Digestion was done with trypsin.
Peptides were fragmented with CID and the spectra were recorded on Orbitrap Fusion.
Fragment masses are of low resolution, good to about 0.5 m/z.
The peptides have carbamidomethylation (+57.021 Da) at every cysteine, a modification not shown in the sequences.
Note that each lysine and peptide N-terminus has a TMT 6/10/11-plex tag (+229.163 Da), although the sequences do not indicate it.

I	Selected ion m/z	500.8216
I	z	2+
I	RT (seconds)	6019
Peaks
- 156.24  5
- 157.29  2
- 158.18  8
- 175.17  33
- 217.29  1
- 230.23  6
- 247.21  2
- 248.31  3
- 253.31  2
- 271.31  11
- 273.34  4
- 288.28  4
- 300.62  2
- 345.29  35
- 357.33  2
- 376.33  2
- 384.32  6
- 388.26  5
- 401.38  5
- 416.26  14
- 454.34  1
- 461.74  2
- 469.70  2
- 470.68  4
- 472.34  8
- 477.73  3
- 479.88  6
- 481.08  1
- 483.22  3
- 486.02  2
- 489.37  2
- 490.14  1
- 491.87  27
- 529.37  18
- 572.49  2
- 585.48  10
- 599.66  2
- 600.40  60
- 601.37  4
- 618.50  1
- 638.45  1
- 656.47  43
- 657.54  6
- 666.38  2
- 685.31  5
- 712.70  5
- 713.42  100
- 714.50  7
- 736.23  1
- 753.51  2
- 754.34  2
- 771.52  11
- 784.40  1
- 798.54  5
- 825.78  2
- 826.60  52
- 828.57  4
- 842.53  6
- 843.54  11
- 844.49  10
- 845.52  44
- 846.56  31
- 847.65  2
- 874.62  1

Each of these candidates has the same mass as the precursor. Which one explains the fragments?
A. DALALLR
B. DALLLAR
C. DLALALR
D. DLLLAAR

Candidate A. Count of matched b and y ions: 12 for A, 8 for B, 8 for C and 4 for D.

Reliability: 0.99
Identified fragments: 158.18 = y1-NH3, 175.17 = y1, 271.31 = y2-NH3, 288.28 = y2, 345.29 = b1, 384.32 = y3-NH3, 388.26 = a2, 401.38 = y3, 416.26 = b2, 472.34 = y4, 491.87 = precursor-H2O^2+, 529.37 = b3, 585.48 = y5, 600.40 = b4, 601.37 = b4 13C, 656.47 = y6, 657.54 = y6 13C, 713.42 = b5, 714.50 = b5 13C, 798.54 = a6, 826.60 = b6